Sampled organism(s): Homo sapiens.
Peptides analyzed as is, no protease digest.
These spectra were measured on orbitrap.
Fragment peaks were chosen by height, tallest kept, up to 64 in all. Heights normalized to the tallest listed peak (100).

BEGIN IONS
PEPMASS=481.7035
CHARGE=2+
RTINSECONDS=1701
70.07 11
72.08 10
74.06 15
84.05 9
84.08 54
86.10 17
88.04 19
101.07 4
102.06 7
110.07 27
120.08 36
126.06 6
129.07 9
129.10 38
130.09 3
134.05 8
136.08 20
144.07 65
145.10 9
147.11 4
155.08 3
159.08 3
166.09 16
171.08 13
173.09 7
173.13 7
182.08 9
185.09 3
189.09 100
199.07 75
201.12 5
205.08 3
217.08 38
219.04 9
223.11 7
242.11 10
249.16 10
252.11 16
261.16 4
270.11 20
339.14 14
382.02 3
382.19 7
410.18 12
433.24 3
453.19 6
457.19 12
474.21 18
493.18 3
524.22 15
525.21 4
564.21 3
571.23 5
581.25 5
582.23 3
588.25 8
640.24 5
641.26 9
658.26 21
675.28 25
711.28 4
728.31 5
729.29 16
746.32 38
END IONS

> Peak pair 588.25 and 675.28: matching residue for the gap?
The step is 87.03; serine (S) has residue mass 87.03 and matches it.

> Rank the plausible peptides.
DTASNHNGF - 0.99

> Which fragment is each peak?
189.09  a2
199.07  b2-H2O
217.08  b2
746.32  y7
120.08  F immonium
110.07  H immonium
675.28  y6
658.26  y6-NH3
270.11  b3-H2O
88.04  a1
474.21  y4
166.09  y1
252.11  int. NH
729.29  y7-NH3
74.06  T immonium
339.14  int. SNH
410.18  int. ASNH
457.19  y4-NH3
145.10  int. TA-CO
588.25  y5
223.11  y2
173.09  int. TA
453.19  int. SNHN
728.31  y7-H2O
571.23  y5-NH3
159.08  int. AS
155.08  int. TA-H2O

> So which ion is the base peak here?
It is a2 at m/z 189.09: the first 2 residues (DT), charge 1+, minus CO.

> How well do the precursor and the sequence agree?
The m/z should be 481.7018 in theory, so the error is +3.6 ppm.